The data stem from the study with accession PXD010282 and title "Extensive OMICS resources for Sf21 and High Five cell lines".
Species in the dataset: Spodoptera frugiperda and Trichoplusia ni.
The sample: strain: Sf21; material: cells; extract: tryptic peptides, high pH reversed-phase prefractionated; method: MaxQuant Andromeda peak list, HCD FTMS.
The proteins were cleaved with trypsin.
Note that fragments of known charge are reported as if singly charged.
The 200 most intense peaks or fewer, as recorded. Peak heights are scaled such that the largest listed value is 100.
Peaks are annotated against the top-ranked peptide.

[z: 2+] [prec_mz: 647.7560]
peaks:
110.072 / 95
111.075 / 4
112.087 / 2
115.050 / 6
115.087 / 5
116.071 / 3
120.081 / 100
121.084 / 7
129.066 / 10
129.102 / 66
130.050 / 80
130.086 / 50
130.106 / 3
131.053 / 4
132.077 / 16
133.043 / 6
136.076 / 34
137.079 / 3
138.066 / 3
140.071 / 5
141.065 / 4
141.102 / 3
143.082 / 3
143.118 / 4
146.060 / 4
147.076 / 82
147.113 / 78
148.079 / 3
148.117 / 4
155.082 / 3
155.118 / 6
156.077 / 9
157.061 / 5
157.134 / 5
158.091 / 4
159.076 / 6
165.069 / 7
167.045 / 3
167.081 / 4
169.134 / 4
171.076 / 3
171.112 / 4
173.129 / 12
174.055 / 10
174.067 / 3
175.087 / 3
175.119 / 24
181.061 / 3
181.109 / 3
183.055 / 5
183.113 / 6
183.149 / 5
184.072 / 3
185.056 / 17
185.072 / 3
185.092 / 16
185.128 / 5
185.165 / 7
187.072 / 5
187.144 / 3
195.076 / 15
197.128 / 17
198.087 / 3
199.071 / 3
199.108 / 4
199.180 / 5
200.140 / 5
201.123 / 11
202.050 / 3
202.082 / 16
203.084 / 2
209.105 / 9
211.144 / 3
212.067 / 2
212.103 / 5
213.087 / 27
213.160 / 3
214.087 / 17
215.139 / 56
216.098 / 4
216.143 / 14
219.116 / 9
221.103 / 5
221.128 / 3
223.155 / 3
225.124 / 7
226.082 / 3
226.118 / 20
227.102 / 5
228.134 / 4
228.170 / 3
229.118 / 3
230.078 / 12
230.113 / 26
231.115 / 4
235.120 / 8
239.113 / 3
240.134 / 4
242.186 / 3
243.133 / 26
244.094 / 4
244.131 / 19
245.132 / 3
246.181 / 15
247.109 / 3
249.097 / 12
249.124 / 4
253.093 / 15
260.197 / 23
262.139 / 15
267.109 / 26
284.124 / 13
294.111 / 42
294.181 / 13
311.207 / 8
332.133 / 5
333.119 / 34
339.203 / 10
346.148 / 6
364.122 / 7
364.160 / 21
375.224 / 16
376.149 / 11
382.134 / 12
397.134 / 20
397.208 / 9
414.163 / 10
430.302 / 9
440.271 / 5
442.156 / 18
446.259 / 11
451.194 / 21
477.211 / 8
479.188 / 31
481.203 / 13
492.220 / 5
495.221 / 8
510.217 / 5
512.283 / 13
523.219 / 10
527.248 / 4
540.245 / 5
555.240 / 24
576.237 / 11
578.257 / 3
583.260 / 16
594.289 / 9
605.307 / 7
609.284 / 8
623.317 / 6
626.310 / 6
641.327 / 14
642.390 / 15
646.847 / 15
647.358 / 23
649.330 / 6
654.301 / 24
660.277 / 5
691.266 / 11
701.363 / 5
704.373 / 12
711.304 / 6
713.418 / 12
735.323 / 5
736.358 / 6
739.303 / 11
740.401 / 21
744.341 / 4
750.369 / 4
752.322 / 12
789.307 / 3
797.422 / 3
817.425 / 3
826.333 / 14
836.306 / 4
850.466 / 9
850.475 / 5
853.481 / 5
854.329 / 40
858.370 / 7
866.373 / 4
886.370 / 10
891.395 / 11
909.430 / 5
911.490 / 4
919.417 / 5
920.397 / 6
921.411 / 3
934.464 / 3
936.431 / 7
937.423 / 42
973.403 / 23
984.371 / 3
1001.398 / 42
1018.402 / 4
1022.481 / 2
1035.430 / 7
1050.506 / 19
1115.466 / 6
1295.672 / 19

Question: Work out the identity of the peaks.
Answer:
m/z 110.07: H immonium
m/z 111.08: H immonium M+1
m/z 120.08: F immonium
m/z 121.08: F immonium M+1
m/z 129.07: y1-H2O
m/z 130.05: y1-NH3
m/z 131.05: y1-NH3 M+1
m/z 136.08: Y immonium
m/z 137.08: Y immonium M+1
m/z 147.08: y1
m/z 148.08: y1 M+1
m/z 185.09: a2
m/z 195.08: b2-H2O
m/z 213.09: b2
m/z 230.11: y2-CH4SO
m/z 231.12: y2-CH4SO M+1
m/z 294.11: y2
m/z 346.15: PEH-H2O internal
m/z 364.16: PEH internal
m/z 376.15: PDY internal
m/z 451.19: a4
m/z 479.19: b4
m/z 523.22: PDYF internal
m/z 540.25: y4-CH4SO
m/z 576.24: b5
m/z 691.27: b6
m/z 739.30: PEHPDY internal
m/z 752.32: y6-CH4SO
m/z 826.33: a7
m/z 854.33: b7
m/z 973.40: a8
m/z 1001.40: b8

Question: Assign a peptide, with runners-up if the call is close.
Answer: DPEHPDYFM[Oxidation]Q
Est. probability: 99%

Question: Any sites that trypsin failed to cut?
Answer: Count: 0.

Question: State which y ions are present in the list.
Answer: y1 and y2.

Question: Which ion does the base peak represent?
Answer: The ion F immonium accounts for m/z 120.081: the immonium ion of phenylalanine.